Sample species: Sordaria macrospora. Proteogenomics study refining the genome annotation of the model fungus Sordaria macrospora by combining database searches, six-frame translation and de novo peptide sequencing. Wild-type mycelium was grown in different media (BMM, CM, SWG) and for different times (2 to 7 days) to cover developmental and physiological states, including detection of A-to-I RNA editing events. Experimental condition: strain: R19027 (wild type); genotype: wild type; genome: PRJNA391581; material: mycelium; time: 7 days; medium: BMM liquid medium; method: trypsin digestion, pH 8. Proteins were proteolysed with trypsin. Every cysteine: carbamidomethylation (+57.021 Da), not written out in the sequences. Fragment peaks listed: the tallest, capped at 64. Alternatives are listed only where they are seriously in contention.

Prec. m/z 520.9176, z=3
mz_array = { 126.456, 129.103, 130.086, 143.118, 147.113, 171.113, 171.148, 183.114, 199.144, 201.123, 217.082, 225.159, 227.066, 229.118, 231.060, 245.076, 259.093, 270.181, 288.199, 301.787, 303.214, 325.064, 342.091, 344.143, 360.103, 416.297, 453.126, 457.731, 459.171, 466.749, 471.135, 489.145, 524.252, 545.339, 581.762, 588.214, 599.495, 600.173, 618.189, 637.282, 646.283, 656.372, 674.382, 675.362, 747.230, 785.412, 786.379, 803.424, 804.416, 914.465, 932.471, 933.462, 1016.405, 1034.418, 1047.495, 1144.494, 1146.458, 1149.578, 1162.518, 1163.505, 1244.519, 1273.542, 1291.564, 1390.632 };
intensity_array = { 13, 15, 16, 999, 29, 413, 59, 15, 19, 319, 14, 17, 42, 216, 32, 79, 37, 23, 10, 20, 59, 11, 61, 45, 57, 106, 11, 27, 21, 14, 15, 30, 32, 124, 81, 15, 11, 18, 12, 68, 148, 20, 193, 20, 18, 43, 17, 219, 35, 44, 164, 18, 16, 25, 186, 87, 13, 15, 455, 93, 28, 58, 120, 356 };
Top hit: AVVEDDEEEELRK, probability 99%
Modified residues: none; Formula: C64H105N17O28; Calculated mass: 1559.7315 Da; Mass error: -0.3 ppm; Intensity explained: 90%; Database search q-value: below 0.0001; From protein: Vacuolar-sorting protein SNF7 (SMACR_03977, A0A8S9A368); Neutral mass: 1559.731 Da; Residues whose order the peaks leave open: A1-V2
Ions assigned:
129.103,y1-H2O
130.086,y1-NH3
143.118,a2
147.113,y1
171.113,b2
171.148,int(VV-CO)
199.144,int(VV)
201.123,int(VE-CO)
217.082,int(ED-CO)
227.066,int(ED-H2O)
229.118,int(VE)
231.060,int(DD)
245.076,int(ED)
259.093,int(EE)
270.181,b3
303.214,y2
342.091,int(EDD-H2O)
344.143,int(VED)
360.103,int(EDD)
416.297,y3
457.731,y7-H2O++
459.171,int(VEDD)
489.145,int(EDDE)
524.252,y8++
545.339,y4
581.762,y9++
637.282,y10-H2O++
646.283,y10++
656.372,y5-H2O
674.382,y5
785.412,y6-H2O
803.424,y6
914.465,y7-H2O
932.471,y7
1016.405,b9
1047.495,y8
1162.518,y9
1273.542,y10-H2O
1291.564,y10
1390.632,y11